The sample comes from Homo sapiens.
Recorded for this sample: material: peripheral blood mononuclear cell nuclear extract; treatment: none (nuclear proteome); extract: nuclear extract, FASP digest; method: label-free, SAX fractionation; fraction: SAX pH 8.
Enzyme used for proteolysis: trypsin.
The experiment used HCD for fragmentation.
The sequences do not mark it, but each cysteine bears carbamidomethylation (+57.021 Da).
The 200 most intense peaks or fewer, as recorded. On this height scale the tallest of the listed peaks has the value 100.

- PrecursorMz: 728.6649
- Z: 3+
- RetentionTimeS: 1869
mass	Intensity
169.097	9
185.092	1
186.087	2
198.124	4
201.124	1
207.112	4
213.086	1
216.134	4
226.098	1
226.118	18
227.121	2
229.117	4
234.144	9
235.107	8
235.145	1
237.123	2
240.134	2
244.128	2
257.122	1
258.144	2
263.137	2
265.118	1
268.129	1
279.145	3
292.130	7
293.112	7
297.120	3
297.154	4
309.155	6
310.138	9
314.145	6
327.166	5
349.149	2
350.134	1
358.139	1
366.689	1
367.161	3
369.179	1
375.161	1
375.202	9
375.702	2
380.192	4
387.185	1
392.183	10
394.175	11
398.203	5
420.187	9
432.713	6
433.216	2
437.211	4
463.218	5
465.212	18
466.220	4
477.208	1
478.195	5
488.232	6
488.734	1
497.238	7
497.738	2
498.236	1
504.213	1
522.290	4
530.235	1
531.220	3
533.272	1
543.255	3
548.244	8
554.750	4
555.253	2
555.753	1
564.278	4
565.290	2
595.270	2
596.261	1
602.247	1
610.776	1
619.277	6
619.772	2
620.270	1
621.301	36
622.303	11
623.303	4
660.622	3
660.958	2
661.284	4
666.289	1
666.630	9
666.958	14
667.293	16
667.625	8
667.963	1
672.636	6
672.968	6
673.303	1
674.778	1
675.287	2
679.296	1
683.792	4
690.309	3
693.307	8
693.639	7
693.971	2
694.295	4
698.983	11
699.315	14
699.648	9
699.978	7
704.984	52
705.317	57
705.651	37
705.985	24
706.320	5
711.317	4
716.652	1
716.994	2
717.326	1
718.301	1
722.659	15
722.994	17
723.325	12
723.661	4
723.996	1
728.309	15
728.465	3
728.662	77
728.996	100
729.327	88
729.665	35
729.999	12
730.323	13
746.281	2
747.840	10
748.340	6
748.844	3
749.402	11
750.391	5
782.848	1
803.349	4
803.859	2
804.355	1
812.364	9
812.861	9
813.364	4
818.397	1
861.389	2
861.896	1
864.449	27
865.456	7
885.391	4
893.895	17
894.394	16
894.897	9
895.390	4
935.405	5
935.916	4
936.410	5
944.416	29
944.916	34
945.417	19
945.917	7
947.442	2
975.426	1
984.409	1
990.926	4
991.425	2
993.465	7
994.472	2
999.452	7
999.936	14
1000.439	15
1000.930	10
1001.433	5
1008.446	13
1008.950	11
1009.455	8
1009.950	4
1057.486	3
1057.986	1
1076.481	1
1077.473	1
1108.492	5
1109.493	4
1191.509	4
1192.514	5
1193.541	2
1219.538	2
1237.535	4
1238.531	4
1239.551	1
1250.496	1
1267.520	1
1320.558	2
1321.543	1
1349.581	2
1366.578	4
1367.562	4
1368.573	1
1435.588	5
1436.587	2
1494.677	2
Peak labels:
- 169.097: b_2
- 198.124: int PQ-CO
- 216.134: y_2-H2O
- 226.118: int PQ
- 227.121: int PQ+i
- 234.144: y_2
- 235.145: y_2+i
- 237.123: int TY-CO
- 240.134: int EK-H2O
- 244.128: int DK
- 258.144: int EK
- 265.118: int TY
- 279.145: b_3-H2O
- 293.112: int YE
- 297.154: b_3
- 309.155: int PQT-H2O
- 327.166: int PQT
- 366.689: y_7-NH3^2
- 369.179: int EKE-H2O
- 375.202: y_7^2
- 375.702: y_7^2+i
- 380.192: b_4-H2O
- 387.185: int EKE
- 394.175: y_3
- 398.203: b_4
- 432.713: y_8^2
- 433.216: y_8^2+i
- 465.212: y_4
- 466.220: y_4+i
- 488.232: y_9-H2O^2
- 488.734: y_9-H2O^2+i
- 497.238: y_9^2
- 497.738: y_9^2+i
- 498.236: y_9^2+2i
- 530.235: b_9-NH3^2
- 543.255: b_5-H2O
- 554.750: y_10^2
- 555.253: y_10^2+i
- 555.753: y_10^2+2i
- 564.278: y_5
- 596.261: b_10^2
- 619.277: y_11^2
- 621.301: y_6
- 622.303: y_6+i
- 623.303: y_6+2i
- 672.636: y_17^3
- 672.968: y_17^3+i
- 673.303: y_17^3+2i
- 683.792: y_12^2
- 690.309: b_6
- 704.984: y_18^3
- 705.317: y_18^3+i
- 705.651: y_18^3+2i
- 705.985: y_18^3+3i
- 718.301: b_12^2
- 722.659: p-H2O^3
- 722.994: p-H2O^3+i
- 723.325: p-H2O^3+2i
- 723.661: p-H2O^3+3i
- 728.662: p^3
- 728.996: p^3+i
- 729.327: p^3+2i
- 729.665: p^3+3i
- 747.840: y_13^2
- 748.340: y_13^2+i
- 748.844: y_13^2+2i
- 749.402: y_7
- 803.349: y_14-H2O^2
- 812.364: y_14^2
- 812.861: y_14^2+i
- 813.364: y_14^2+2i
- 818.397: b_7
- 893.895: y_15^2
- 894.394: y_15^2+i
- 894.897: y_15^2+2i
- 935.405: y_16-H2O^2
- 944.416: y_16^2
- 944.916: y_16^2+i
- 945.417: y_16^2+2i
- 945.917: y_16^2+3i
- 947.442: b_8
- 993.465: y_9
- 994.472: y_9+i
- 999.936: y_17-NH3^2
- 1000.439: y_17-NH3^2+i
- 1008.446: y_17^2
- 1008.950: y_17^2+i
- 1009.455: y_17^2+2i
- 1009.950: y_17^2+3i
- 1076.481: b_9
- 1108.492: y_10
- 1109.493: y_10+i
- 1191.509: b_10
- 1192.514: b_10+i
- 1237.535: y_11
- 1238.531: y_11+i
- 1320.558: b_11
- 1366.578: y_12
- 1435.588: b_12
- 1436.587: b_12+i
- 1494.677: y_13
Matches: {"APQTYEKEEDEDKGVACSK": "99%"}
Modified residues: only the fixed ones
Molecular formula: C90H142N24O37S
Theoretical neutral mass: 2182.9688 Da
Intensity explained: 72%
Bonds covered: 17 of 18
Observed mass: 2182.973 Da
Stretches of unproven order: S18-K19